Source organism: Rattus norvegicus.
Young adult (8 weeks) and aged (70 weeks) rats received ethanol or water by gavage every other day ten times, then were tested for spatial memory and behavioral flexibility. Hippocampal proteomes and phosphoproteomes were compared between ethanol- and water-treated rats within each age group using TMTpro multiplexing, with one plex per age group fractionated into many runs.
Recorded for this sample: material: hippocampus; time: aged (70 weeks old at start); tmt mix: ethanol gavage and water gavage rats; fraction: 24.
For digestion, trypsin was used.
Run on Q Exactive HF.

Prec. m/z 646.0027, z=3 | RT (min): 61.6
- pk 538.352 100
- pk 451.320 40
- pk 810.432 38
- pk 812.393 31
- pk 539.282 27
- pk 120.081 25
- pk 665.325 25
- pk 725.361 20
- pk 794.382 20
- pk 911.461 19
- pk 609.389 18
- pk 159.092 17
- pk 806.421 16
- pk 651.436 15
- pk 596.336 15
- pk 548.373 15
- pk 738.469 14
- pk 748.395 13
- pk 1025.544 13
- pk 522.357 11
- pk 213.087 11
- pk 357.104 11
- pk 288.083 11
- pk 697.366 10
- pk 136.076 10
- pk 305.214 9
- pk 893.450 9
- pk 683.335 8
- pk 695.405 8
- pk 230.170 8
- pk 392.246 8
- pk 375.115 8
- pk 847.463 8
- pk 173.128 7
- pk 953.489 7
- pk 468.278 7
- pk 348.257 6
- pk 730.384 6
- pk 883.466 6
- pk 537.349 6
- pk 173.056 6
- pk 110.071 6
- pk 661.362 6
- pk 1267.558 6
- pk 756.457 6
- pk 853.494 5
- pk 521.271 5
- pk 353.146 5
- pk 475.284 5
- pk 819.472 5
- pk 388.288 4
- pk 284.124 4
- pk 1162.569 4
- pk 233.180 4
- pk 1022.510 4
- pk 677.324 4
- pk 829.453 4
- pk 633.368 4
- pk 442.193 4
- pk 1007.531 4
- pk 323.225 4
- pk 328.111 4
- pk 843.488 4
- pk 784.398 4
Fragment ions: y1 +K[TMTpro] 451.32; y2 +S 538.35; y3 +I 651.44; y4 +S 738.47; y5 +D 853.49; y7 +N[Deamidated]G 1025.54; b1 +[TMTpro]-S 392.25; b2 +M[Oxidation] 539.28; b3 +W 725.36; b4 +S 812.39; b5 +V 911.46; y7-H2O 1007.53; b2-CH4SO 475.28; b2-H2O 521.27; b3-CH4SO 661.36; b4-CH4SO 748.40; b4-H2O 794.38; b5-CH4SO 847.46; b5-H2O 893.45; b9-H2O 1267.56; a3 697.37; a4 784.40; a5 883.47; int(N[Deamidated]G) 173.06; int(N[Deamidated]GD) 288.08; int(N[Deamidated]GDS) 375.12; Imm-W 159.09; whole tag 305.21
Proposed sequence: [TMTpro]-SM[Oxidation]WSVN[Deamidated]GDSISK[TMTpro] - 0.95
Modified residues: a TMTpro tag on the N-terminus, oxidation on M2, deamidation on N6 and a TMTpro tag on K12
Formula: C71[13C]14H136N16[15N]4O28S
Calculated monoisotopic mass: 1934.9905 Da
Error: -2.2 ppm
Bond coverage: 10 of 11
Protein match: Synaptojanin-1 (Synj1, Q62910)
Protein positions: 427-438
Residues whose order the peaks leave open: N6-G7